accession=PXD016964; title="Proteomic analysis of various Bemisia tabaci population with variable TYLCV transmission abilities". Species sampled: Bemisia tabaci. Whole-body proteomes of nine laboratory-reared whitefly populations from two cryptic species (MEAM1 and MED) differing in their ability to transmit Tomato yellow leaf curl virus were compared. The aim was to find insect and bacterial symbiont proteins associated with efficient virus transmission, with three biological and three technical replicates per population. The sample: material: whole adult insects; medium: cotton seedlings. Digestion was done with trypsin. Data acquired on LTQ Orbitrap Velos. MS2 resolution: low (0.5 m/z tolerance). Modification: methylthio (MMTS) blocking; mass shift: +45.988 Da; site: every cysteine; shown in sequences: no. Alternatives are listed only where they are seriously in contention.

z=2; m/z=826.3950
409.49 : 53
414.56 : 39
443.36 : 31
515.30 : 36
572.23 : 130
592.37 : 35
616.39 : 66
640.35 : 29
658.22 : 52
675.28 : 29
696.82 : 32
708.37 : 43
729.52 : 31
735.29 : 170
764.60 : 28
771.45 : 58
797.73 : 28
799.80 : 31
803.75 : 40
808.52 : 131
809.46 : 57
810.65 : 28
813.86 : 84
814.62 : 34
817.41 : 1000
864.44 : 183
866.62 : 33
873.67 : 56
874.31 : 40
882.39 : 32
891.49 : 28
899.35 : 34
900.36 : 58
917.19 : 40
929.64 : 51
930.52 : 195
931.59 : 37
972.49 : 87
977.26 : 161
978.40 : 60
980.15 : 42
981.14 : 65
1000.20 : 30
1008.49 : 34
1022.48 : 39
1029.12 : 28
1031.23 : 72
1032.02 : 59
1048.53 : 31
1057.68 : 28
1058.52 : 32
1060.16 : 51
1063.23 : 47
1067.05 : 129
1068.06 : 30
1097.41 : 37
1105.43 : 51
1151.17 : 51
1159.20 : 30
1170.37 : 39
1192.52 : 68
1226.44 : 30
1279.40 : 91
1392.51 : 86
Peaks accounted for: 572.23 (y4+), 735.29 (y5+), 864.44 (y6+), 977.26 (y7+), 1105.43 (y8+), 1192.52 (y9+), 1279.40 (y10+), 1392.51 (y11+), 675.28 (b6+), 658.22 (b6-NH3+), 771.45 (b7-NH3+), 899.35 (b8-H2O+), 900.36 (b8-NH3+), 1226.44 (b10-NH3+), 817.41 (p-H2O++), 978.40 (y7+ isotope)
Proposed sequence: QMLSSQLEYYFSR (0.99)
PTMs: none
Explained intensity: 49%
Organism: Bemisia tabaci
Measured neutral mass: 1650.775 Da